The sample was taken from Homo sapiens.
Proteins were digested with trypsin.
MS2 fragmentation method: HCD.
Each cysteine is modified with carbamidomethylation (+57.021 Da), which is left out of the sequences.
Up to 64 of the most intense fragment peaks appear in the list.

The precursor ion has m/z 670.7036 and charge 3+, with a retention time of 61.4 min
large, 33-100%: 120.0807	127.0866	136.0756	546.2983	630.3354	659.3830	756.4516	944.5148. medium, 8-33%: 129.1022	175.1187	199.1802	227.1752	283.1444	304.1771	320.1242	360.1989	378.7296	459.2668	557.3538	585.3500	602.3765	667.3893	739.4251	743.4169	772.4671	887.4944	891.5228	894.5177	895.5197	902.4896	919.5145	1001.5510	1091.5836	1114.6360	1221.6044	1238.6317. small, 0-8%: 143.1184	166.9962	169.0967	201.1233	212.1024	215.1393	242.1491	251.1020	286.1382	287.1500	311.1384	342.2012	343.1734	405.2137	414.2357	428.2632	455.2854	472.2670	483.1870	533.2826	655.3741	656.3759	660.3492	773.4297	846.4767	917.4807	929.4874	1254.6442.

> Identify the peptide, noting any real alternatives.
FRPAIK[Carbamyl]YFGDIISVGQR
Certainty: 99%
Alternative assignments: none in contention

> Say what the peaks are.
F immonium = 120.0807; Y immonium = 136.0756; int PA = 169.0967; y(1) = 175.1187; int II-CO = 199.1802; int IS = 201.1233; int II = 227.1752; int YF-CO = 283.1444; int GDI = 286.1382; b(2)-NH3 = 287.1500; b(2) = 304.1771; int YF = 311.1384; int FGD = 320.1242; int DII = 342.2012; y(3)-NH3 = 343.1734; y(3) = 360.1989; b(6)²⁺ = 378.7296; y(4) = 459.2668; b(4) = 472.2670; int YFGD = 483.1870; y(5) = 546.2983; a(5) = 557.3538; b(5) = 585.3500; y(6) = 659.3830; b(6)-NH3 = 739.4251; b(6) = 756.4516; y(7) = 772.4671; y(8) = 887.4944; a(7) = 891.5228; b(7)-NH3 = 902.4896; b(7) = 919.5145; y(9) = 944.5148; y(10) = 1091.5836; b(10)-NH3 = 1221.6044; b(10) = 1238.6317; y(11) = 1254.6442

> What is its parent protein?
Isochorismatase domain-containing protein 1 (ISOC1, Q96CN7), residues 126 to 142.

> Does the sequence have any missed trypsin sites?
Zero missed sites.